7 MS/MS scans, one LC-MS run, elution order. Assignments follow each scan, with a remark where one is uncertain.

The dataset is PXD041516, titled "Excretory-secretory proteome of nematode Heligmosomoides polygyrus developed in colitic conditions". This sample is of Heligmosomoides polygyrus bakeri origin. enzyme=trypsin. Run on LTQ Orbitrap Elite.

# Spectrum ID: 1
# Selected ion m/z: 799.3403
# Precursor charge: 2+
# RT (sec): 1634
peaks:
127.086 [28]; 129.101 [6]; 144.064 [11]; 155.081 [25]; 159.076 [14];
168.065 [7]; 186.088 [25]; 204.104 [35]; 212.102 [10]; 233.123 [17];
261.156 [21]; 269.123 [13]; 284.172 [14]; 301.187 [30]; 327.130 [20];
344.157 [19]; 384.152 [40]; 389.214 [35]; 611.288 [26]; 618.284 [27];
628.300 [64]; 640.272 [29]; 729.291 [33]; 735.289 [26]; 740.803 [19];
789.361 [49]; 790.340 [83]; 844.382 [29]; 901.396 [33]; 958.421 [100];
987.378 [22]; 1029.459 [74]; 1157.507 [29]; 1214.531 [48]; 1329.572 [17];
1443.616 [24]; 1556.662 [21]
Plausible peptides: {"GPGGDGGAAGGPEGGN(deam)GAGGK": "85%"}
Precursor mass error: -6.5 ppm
Matched intensity: 64%
Source protein: HintN domain-containing protein (HPBE_LOCUS675, A0A183F3D2)
Location: 290-310
Precursor neutral mass: 1596.666 Da
Labelled peaks: 127.086 a2, 129.101 y1-H2O, 155.081 b2, 186.088 GGA internal, 212.102 b3, 261.156 y3, 269.123 b4, 327.130 PGGD internal, 384.152 b5, 389.214 y5, 618.284 y8, 640.272 b9, 790.340 parent-H2O++, 844.382 y10, 901.396 y11, 958.421 y12, 1029.459 y13, 1157.507 y15, 1214.531 y16, 1329.572 y17, 1443.616 y19

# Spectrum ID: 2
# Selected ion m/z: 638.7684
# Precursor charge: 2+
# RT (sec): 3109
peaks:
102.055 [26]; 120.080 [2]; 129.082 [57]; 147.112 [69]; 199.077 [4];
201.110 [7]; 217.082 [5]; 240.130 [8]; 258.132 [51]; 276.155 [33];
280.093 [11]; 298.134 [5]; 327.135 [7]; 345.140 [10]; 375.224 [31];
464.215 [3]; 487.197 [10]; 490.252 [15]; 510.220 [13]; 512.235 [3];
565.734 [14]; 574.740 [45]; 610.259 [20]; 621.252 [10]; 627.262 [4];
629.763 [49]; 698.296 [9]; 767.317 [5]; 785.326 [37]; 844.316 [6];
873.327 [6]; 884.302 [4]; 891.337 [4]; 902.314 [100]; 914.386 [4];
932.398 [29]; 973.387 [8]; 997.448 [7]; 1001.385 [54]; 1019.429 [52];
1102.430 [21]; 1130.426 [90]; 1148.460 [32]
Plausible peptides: {"GAESFSADDVEK with a sodium ion in place of a proton (+21.982 Da); the site is not settled": "90%"}
Precursor neutral mass: 1275.522 Da
Labelled peaks: 102.055 immonium E, 120.080 immonium F, 147.112 y1, 217.082 ES internal, 276.155 y2, 345.140 b4, 375.224 y3, 490.252 y4, 510.220 y9++, 565.734 y10-H2O++, 574.740 y10++, 610.259 y11++, 627.262 y5, 629.763 parent-H2O++, 698.296 y6, 767.317 y7-H2O, 785.326 y7, 884.302 b9-H2O, 902.314 b9, 914.386 y8-H2O, 932.398 y8, 973.387 a10, 1001.385 b10, 1019.429 y9, 1102.430 a11, 1130.426 b11

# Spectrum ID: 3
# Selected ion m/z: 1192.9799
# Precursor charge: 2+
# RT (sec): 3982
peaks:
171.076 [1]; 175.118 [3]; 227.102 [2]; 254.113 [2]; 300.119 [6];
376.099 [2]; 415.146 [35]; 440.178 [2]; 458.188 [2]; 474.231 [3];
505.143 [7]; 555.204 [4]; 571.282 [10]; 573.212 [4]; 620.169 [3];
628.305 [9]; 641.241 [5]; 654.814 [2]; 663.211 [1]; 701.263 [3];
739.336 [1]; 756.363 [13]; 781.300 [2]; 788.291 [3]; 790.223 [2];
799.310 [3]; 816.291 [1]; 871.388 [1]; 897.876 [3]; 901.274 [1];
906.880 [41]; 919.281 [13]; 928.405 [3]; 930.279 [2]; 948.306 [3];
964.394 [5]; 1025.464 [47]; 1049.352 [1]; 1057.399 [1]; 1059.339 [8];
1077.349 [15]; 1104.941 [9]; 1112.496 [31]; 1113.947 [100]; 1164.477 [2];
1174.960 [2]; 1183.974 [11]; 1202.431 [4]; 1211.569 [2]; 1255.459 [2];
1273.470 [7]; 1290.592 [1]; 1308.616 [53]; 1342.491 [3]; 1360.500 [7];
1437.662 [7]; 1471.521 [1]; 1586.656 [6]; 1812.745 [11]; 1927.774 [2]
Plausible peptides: {"GTP(ox)GEDPEC(mmts)EPVSPGDQGPP(ox)GER": "75%"}
Precursor neutral mass: 2383.945 Da
Labelled peaks: 171.076 P(ox)G internal, 175.118 y1, 227.102 PE internal, 254.113 b3-H2O, 300.119 P(ox)GE internal, 376.099 PEC(mmts) internal, 415.146 P(ox)GED internal, 440.178 b5-H2O, 458.188 b5, 474.231 y4, 505.143 PEC(mmts)E internal, 555.204 b6-H2O, 571.282 y5, 573.212 b6, 628.305 y6, 641.241 P(ox)GEDPE internal, 654.814 y13++, 701.263 PEC(mmts)EPV internal, 739.336 y7-NH3, 756.363 y7, 781.300 b8-H2O, 799.310 b8, 871.388 y8, 897.876 y17-H2O++, 906.880 y17++, 928.405 y9, 948.306 b9, 964.394 y18++, 1025.464 y10, 1049.352 a10, 1059.339 b10-H2O, 1077.349 b10, 1104.941 y21-H2O++, 1112.496 y11, 1113.947 y21++, 1164.477 y22++, 1183.974 parent-H2O++, 1211.569 y12, 1255.459 b12-H2O, 1273.470 b12, 1308.616 y13, 1342.491 b13-H2O, 1360.500 b13, 1437.662 y14, 1586.656 y15, 1812.745 y17, 1927.774 y18

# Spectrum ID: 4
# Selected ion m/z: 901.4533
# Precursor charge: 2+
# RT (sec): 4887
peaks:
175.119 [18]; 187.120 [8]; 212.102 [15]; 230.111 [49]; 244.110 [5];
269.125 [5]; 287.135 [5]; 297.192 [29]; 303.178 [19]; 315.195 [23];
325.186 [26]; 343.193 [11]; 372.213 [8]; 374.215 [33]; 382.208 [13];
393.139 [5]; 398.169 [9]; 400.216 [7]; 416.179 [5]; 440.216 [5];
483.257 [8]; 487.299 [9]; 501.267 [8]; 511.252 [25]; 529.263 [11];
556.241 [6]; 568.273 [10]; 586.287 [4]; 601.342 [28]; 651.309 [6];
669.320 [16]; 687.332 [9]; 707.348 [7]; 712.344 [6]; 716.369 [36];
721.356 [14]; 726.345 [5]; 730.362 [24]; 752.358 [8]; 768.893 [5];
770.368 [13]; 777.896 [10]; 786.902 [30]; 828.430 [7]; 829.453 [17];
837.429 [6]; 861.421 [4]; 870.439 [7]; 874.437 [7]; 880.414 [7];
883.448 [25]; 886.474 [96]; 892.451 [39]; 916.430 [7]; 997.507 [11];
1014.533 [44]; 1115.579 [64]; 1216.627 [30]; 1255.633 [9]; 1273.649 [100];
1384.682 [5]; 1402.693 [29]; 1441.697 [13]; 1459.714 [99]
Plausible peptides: {"AGTIGEGTTQGLDNLAQR": "99%"}
Precursor mass error: -2.5 ppm
Matched intensity: 82%
Source protein: Fructose-bisphosphate aldolase (HPBE_LOCUS19354, A0A3P8F538)
Location: 120-137
Precursor neutral mass: 1800.892 Da
Cleavage: one end was not made by the enzyme
Labelled peaks: 175.119 y1, 212.102 b3-H2O, 230.111 b3, 269.125 TQG-H2O internal, 287.135 TQG internal, 303.178 y2, 325.186 b4-H2O, 374.215 y3, 382.208 b5-H2O, 400.216 b5, 487.299 y4, 501.267 a6, 511.252 b6-H2O, 529.263 b6, 568.273 b7-H2O, 586.287 b7, 601.342 y5, 669.320 b8-H2O, 687.332 b8, 716.369 y6, 721.356 y14-H2O++, 730.362 y14++, 770.368 b9-H2O, 777.896 y15-H2O++, 786.902 y15++, 829.453 y7, 837.429 y16++, 886.474 y8, 892.451 parent-H2O++, 916.430 b10, 997.507 y9-NH3, 1014.533 y9, 1115.579 y10, 1216.627 y11, 1255.633 y12-H2O, 1273.649 y12, 1384.682 y13-H2O, 1402.693 y13, 1441.697 y14-H2O, 1459.714 y14

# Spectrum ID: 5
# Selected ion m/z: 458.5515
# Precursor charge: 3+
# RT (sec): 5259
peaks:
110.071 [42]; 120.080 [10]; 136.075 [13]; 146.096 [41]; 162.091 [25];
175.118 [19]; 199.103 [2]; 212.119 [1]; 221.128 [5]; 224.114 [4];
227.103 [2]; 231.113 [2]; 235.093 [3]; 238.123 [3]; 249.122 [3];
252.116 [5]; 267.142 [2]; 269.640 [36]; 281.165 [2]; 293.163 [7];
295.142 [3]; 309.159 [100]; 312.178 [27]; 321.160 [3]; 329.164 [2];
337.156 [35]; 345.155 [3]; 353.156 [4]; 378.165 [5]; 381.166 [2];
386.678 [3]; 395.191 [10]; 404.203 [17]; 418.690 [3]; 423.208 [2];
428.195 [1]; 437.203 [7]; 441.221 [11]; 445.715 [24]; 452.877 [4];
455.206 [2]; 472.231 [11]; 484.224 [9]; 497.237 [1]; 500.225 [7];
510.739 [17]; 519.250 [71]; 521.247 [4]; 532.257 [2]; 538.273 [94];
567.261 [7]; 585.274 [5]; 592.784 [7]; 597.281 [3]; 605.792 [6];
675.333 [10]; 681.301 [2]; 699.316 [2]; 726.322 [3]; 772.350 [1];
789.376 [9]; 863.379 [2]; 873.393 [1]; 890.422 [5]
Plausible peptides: {"(+26)-YFFTNHPEHR": "90%"}
Precursor mass error: +1.0 ppm
Matched intensity: 83%
Precursor neutral mass: 1372.633 Da
Labelled peaks: 110.071 immonium H, 120.080 immonium F, 136.075 immonium Y, 162.091 a1, 175.118 y1, 221.128 FT-CO internal, 227.103 PE internal, 231.113 FT-H2O internal, 249.122 FT internal, 269.640 y4++, 295.142 FF internal, 309.159 a2, 312.178 y2, 329.164 y5-H2O++, 337.156 b2, 353.156 TNH internal, 386.678 y6-NH3++, 395.191 y6++, 418.690 b6++, 423.208 y3-H2O, 437.203 y7-NH3++, 441.221 y3, 445.715 y7++, 452.877 parent-NH3+++, 484.224 b3, 500.225 FTNH internal, 510.739 y8-NH3++, 519.250 y8++, 521.247 y4-NH3, 538.273 y4, 567.261 b4-H2O, 585.274 b4, 592.784 y9++, 675.333 y5, 681.301 b5-H2O, 699.316 b5, 772.350 y6-NH3, 789.376 y6, 873.393 y7-NH3, 890.422 y7

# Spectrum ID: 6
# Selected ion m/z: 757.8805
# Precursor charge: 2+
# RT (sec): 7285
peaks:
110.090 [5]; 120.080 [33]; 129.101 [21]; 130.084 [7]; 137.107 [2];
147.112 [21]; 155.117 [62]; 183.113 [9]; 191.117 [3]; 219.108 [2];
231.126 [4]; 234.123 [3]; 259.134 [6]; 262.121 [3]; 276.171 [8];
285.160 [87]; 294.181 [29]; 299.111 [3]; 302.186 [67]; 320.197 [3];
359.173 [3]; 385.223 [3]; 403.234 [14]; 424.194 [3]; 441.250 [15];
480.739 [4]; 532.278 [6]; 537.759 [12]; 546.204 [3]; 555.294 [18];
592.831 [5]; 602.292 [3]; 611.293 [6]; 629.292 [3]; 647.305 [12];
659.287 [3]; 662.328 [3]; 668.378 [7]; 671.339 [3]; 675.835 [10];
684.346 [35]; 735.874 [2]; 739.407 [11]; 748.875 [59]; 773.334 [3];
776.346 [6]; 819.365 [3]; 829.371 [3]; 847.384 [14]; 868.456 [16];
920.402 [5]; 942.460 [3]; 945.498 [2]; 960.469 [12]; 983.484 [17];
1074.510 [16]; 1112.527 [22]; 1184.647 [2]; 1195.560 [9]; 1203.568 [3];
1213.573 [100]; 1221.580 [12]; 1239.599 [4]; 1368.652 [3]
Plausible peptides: {"(+26)-FKTEDEALNFFK": "60%"}
Precursor neutral mass: 1513.746 Da
Labelled peaks: 120.080 immonium F, 129.101 y1-H2O, 147.112 y1, 234.123 NF-CO internal, 262.121 NF internal, 276.171 y2-H2O, 285.160 b2-NH3, 294.181 y2, 302.186 b2, 385.223 b3-H2O, 403.234 b3, 424.194 b7++, 441.250 y3, 480.739 b8++, 532.278 b4, 537.759 b9++, 555.294 y4, 602.292 b10-H2O++, 611.293 b10++, 629.292 b5-H2O, 647.305 b5, 662.328 y11-H2O++, 668.378 y5, 671.339 y11++, 748.875 parent-H2O++, 776.346 b6, 829.371 b7-H2O, 847.384 b7, 868.456 y7, 942.460 b8-H2O, 960.469 b8, 983.484 y8, 1074.510 b9, 1112.527 y9, 1195.560 y10-H2O, 1203.568 b10-H2O, 1213.573 y10, 1221.580 b10, 1368.652 b11

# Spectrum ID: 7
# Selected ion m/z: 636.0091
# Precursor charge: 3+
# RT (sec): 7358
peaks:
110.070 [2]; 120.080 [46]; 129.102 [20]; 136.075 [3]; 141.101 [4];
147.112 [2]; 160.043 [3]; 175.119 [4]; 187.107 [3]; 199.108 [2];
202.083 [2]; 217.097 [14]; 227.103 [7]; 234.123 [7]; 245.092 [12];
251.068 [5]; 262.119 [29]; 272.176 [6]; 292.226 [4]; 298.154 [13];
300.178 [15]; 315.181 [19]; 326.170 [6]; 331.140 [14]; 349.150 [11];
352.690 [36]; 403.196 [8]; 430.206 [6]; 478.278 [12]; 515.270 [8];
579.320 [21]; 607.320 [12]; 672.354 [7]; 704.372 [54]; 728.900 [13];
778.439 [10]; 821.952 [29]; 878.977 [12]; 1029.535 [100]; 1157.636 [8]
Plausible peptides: {"FNSVLWKPEVPEGVFR via the M+2 peak": "99%"}
Matched intensity: 83%
Source protein: ASMase_C domain-containing protein (HPBE_LOCUS25117, A0A183GQZ8)
Location: 230-245
Precursor neutral mass: 1905.005 Da (M+2 peak)
Labelled peaks: 120.080 immonium F, 175.119 y1, 187.107 SV internal, 199.108 PE-CO internal, 202.083 NS internal, 227.103 PE internal, 234.123 a2, 245.092 b2-NH3, 262.119 b2, 315.181 WK internal, 326.170 PEV internal, 331.140 b3-H2O, 349.150 b3, 352.690 y6++, 430.206 b4-H2O, 478.278 y4, 515.270 y9++, 579.320 y10++, 607.320 y5, 672.354 y11++, 704.372 y6, 728.900 y12++, 778.439 y13++, 821.952 y14++, 878.977 y15++, 1029.535 y9, 1157.636 y10